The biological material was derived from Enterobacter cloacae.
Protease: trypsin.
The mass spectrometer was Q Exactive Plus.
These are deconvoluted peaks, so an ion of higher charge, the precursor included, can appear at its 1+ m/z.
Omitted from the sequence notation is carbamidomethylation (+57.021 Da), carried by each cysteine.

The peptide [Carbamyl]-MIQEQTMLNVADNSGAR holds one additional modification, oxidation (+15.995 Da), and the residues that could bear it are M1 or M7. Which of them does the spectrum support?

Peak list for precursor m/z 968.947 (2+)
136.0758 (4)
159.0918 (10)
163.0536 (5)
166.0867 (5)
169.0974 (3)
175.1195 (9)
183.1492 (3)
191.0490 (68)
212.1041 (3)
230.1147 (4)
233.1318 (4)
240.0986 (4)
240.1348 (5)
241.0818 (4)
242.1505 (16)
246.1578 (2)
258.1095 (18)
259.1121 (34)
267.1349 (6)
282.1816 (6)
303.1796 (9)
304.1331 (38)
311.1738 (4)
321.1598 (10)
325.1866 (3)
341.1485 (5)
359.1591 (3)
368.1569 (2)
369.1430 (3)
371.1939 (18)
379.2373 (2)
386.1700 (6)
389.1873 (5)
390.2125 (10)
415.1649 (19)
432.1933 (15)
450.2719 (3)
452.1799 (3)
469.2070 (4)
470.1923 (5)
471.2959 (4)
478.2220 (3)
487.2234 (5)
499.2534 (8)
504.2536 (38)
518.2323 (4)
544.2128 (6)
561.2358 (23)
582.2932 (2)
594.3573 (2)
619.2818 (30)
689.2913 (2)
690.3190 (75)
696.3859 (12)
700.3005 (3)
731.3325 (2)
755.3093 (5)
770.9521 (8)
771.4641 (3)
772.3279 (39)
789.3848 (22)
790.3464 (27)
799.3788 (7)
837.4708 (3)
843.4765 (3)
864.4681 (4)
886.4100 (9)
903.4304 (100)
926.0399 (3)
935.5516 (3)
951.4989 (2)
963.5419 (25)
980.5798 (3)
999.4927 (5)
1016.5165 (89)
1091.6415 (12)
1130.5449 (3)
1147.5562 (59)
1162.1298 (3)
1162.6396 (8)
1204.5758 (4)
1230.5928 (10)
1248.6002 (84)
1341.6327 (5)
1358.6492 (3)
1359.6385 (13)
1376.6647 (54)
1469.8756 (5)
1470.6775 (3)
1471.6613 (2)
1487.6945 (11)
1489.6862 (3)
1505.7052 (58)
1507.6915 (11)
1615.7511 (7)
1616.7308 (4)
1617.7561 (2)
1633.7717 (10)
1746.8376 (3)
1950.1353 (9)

The answer is M1, corresponding to [Carbamyl]-M[Oxidation]IQEQTMLNVADNSGAR. Compatible with b1+ at 191.0490, y11+ at 1147.5562 and y12+ at 1248.6002: M1. Not compatible: M7.

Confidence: highly likely
Fragment annotation: 163.0536 is a1+, 175.1195 is y1+, 191.0490 is b1+, 212.1041 is QT-H2O internal, 230.1147 is QT internal, 240.0986 is QE-H2O internal, 240.1348 is b2-CH4SO+, 242.1505 is IQ internal, 246.1578 is y2+, 258.1095 is QE internal, 303.1796 is y3+, 304.1331 is b2+, 341.1485 is EQT-H2O internal, 359.1591 is EQT internal, 368.1569 is QEQ-H2O internal, 371.1939 is IQE internal, 386.1700 is QEQ internal, 390.2125 is y4+, 415.1649 is b3-NH3+, 432.1933 is b3+, 487.2234 is y5-NH3+, 499.2534 is IQEQ internal, 504.2536 is y5+, 544.2128 is b4-NH3+, 561.2358 is b4+, 619.2818 is y6+, 689.2913 is b5+, 690.3190 is y7+, 772.3279 is b6-H2O+, 789.3848 is y8+, 790.3464 is b6+, 886.4100 is y9-NH3+, 903.4304 is y9+, 999.4927 is y10-NH3+, 1016.5165 is y10+, 1147.5562 is y11+, 1248.6002 is y12+, 1358.6492 is y13-H2O+, 1359.6385 is y13-NH3+, 1376.6647 is y13+, 1487.6945 is y14-H2O+, 1505.7052 is y14+, 1615.7511 is y15-H2O+, 1616.7308 is y15-H2O+ M+1, 1617.7561 is y15-H2O+ M+2, 1633.7717 is y15+, 1746.8376 is y16+